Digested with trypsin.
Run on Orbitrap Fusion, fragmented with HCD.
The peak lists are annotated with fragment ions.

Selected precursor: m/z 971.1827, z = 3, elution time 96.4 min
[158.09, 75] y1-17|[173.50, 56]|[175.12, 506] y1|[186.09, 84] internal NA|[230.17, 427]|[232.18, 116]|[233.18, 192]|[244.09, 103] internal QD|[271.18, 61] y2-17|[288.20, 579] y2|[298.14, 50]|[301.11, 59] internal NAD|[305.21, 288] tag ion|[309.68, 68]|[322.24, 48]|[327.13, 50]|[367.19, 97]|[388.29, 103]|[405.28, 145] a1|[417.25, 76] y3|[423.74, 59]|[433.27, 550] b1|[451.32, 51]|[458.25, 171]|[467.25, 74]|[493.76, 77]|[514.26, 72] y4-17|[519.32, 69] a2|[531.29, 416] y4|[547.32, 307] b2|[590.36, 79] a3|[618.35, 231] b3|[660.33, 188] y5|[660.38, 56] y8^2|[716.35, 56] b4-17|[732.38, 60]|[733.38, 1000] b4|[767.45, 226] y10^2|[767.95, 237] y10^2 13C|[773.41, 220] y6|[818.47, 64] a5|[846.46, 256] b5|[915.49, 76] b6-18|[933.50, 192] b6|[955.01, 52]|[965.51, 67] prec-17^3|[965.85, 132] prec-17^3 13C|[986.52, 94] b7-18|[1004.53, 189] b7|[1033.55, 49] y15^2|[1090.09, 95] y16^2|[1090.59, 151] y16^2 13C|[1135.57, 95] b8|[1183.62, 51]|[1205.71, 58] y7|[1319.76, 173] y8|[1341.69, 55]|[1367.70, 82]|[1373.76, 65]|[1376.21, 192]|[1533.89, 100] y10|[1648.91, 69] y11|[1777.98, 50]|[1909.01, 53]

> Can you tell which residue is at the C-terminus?
R (arginine).

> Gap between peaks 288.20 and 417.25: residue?
A gap of 129.05 fits glutamate (E), residue mass 129.04.

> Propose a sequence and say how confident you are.
[+304.2071]-QNADISAMQDTINK[+304.2071]LENELR, probability 0.99

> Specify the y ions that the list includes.
y1, y2, y3, y4, y5, y6, y7, y8, y10, y11, y15 and y16.

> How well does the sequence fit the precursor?
Expected m/z 971.1861; deviation -3.6 ppm.